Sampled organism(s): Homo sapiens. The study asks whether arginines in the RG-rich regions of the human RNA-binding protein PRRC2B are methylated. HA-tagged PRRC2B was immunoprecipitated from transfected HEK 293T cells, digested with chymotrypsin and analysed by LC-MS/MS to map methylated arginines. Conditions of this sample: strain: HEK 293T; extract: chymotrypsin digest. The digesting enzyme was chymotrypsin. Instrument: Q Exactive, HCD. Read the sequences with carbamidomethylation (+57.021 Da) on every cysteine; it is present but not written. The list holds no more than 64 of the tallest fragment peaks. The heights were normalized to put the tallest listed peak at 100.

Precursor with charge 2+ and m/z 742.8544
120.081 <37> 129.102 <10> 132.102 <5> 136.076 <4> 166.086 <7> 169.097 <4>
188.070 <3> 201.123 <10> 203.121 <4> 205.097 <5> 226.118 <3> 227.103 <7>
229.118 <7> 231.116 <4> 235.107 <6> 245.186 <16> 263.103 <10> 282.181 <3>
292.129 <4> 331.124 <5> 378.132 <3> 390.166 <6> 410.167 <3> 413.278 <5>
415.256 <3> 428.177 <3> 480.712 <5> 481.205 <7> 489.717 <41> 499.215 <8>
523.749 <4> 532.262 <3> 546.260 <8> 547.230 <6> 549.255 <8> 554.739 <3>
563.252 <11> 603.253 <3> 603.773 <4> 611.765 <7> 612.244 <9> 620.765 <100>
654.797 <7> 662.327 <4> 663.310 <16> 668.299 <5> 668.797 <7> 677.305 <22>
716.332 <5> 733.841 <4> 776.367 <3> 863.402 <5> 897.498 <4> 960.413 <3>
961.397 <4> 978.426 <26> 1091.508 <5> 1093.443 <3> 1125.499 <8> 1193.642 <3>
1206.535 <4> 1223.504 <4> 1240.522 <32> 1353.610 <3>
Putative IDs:
#1 FDKRDNSDFDLL, confident
Formula: C65H97N17O23 | Theoretical neutral mass: 1483.6943 Da | Mass error: -0.1 ppm | Bonds covered: 8 of 11 | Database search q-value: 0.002 | Precursor neutral mass: 1483.694 Da | Residues whose order the peaks leave open: F1-D2, K3-D5
Fragment ions:
120.081 <37> [immonium F] 129.102 <10> [unassigned] 132.102 <5> [y1] 136.076 <4> [unassigned] 166.086 <7> [unassigned] 169.097 <4> [unassigned]
188.070 <3> [unassigned] 201.123 <10> [DL-CO internal] 203.121 <4> [unassigned] 205.097 <5> [unassigned] 226.118 <3> [unassigned] 227.103 <7> [unassigned]
229.118 <7> [DL internal] 231.116 <4> [unassigned] 235.107 <6> [a2] 245.186 <16> [y2] 263.103 <10> [b2] 282.181 <3> [unassigned]
292.129 <4> [unassigned] 331.124 <5> [unassigned] 378.132 <3> [DFD internal] 390.166 <6> [unassigned] 410.167 <3> [unassigned] 413.278 <5> [unassigned]
415.256 <3> [unassigned] 428.177 <3> [unassigned] 480.712 <5> [b8-H2O^2] 481.205 <7> [b8-NH3^2] 489.717 <41> [b8^2] 499.215 <8> [unassigned]
523.749 <4> [unassigned] 532.262 <3> [unassigned] 546.260 <8> [unassigned] 547.230 <6> [unassigned] 549.255 <8> [unassigned] 554.739 <3> [b9-NH3^2]
563.252 <11> [b9^2] 603.253 <3> [unassigned] 603.773 <4> [unassigned] 611.765 <7> [b10-H2O^2] 612.244 <9> [unassigned] 620.765 <100> [b10^2]
654.797 <7> [unassigned] 662.327 <4> [b5] 663.310 <16> [unassigned] 668.299 <5> [b11-H2O^2] 668.797 <7> [b11-NH3^2] 677.305 <22> [b11^2]
716.332 <5> [unassigned] 733.841 <4> [unassigned] 776.367 <3> [b6] 863.402 <5> [b7] 897.498 <4> [unassigned] 960.413 <3> [b8-H2O]
961.397 <4> [b8-NH3] 978.426 <26> [b8] 1091.508 <5> [unassigned] 1093.443 <3> [unassigned] 1125.499 <8> [b9] 1193.642 <3> [unassigned]
1206.535 <4> [unassigned] 1223.504 <4> [b10-NH3] 1240.522 <32> [b10] 1353.610 <3> [b11]